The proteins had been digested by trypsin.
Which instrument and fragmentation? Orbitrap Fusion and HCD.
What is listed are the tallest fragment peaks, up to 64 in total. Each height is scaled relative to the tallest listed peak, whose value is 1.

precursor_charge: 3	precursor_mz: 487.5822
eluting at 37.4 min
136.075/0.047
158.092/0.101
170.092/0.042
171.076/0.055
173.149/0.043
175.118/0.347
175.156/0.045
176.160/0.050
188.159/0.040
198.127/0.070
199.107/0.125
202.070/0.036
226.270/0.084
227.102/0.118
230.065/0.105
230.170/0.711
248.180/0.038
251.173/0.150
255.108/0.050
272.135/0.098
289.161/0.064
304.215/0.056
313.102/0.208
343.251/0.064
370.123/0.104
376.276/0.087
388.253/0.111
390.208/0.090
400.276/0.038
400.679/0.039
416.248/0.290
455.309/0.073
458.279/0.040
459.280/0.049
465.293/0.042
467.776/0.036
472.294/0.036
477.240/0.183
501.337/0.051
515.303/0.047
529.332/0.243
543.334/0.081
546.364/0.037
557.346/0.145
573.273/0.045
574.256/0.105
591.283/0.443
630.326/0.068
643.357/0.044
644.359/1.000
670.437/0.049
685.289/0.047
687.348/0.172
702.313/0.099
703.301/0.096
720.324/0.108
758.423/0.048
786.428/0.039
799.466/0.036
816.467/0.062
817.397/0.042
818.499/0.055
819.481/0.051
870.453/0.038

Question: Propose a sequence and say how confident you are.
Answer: (+229.16)-WLDPENSTNR (99%)

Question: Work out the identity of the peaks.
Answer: 158.09 y1-NH3, 175.12 y1, 199.11 internal-PE-CO, 227.10 internal-PE, 230.17 intact tag, 272.14 y2-NH3, 289.16 y2, 388.25 a1, 390.21 y3, 400.68 y7-NH3++, 416.25 b1, 477.24 y4, 501.34 a2, 529.33 b2, 573.27 y5-H2O, 574.26 y5-NH3, 591.28 y5, 644.36 b3, 702.31 y6-H2O, 703.30 y6-NH3, 720.32 y6, 870.45 b5